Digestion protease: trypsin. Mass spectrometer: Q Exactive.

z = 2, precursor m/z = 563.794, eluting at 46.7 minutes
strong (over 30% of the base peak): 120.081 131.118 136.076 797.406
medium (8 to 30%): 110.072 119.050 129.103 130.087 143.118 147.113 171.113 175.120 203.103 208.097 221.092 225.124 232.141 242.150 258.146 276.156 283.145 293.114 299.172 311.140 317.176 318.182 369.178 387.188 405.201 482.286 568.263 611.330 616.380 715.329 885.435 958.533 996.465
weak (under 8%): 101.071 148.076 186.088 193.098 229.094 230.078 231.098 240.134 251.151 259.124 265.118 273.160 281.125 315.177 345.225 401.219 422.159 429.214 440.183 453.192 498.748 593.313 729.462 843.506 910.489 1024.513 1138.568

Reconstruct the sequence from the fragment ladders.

Precursor (2+) at m/z 563.794: neutral mass 1125.573 Da.

Reading from the C-terminal end, the y series starts at water plus a proton (19.018):
y1 147.113: +128.095 = K
y2 276.156: +129.043 = E
y3 405.201: +129.045 = E
y4 568.263: +163.062 = Y
y5 715.329: +147.066 = F
y7 885.435: +170.106 = a mass that would fit A + V, or G + L/I
MH+ minus the last y ion: 241.15 = a mass that would fit L/I + Q

b series read N-terminus first; origin at a proton (1.007):
b2 242.150: +241.143 = a mass that would fit L/I + Q
b3 299.172: +57.022 = G

The complement of y 715.329 lies 113.09 from b 299.172: L/I

That gives <241.143>GLFYEEK; these steps do not settle the rest. Each L may be isoleucine.

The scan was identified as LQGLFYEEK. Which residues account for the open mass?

LQ accounts for the 241.143 gap (calc. 241.143).
The peptide's calculated mass is 1125.571 Da.

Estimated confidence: 99%
Peak assignments: 101.071 [immonium Q], 120.081 [immonium F], 129.103 [y1-H2O+], 130.087 [y1-NH3+], 136.076 [immonium Y], 143.118 [int. GL-CO], 147.113 [y1+], 171.113 [int. GL], 186.088 [int. QG], 225.124 [b2-NH3+], 242.150 [b2+], 258.146 [y2-H2O+], 265.118 [int. YE-CO], 276.156 [y2+], 283.145 [int. FY-CO], 293.114 [int. YE], 299.172 [b3+], 311.140 [int. FY], 318.182 [int. GLF], 387.188 [y3-H2O+], 405.201 [y3+], 422.159 [int. YEE], 440.183 [int. FYE], 568.263 [y4+], 715.329 [y5+], 885.435 [y7+], 996.465 [y8-NH3+]
Probable co-eluting peptide: YGTTENNIWEHIGR (3+, m/z 563.94): 175.120 [y1+], 221.092 [b2+], 232.141 [y2+], 345.225 [y3+], 482.286 [y4+], 611.330 [y5+], 797.406 [y6+], 910.489 [y7+]